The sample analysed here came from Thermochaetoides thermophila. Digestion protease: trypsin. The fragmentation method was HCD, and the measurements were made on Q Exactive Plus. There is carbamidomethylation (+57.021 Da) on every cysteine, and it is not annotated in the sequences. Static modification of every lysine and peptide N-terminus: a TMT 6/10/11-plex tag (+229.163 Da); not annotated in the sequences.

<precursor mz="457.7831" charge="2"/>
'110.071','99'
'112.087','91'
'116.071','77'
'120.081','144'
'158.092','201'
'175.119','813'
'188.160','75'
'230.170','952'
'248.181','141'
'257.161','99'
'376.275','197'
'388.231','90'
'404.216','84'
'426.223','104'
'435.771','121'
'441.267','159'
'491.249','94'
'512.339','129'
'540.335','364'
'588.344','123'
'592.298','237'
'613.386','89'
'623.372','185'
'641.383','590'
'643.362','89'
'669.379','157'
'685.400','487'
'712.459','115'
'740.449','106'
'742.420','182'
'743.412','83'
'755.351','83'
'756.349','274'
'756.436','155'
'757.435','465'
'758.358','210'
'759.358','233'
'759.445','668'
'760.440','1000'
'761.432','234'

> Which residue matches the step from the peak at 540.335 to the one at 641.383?
The residue mass of threonine (T) is 101.048, which matches the gap of 101.048.

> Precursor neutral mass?
Neutral mass: 913.552 Da; formula: (m/z − 1.00728) × 2.

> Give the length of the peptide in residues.
It contains 7 residues.

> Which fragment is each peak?
230.17 tag ion
175.12 y1
641.38 b5
540.34 b4
158.09 y1-NH3
623.37 b5-H2O
441.27 b3
512.34 a4
588.34 y6
712.46 a6
740.45 b6
257.16 y2-NH3
112.09 imm R-NH3
613.39 a5

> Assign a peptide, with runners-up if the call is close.
1) PGGVTVR, probability 99%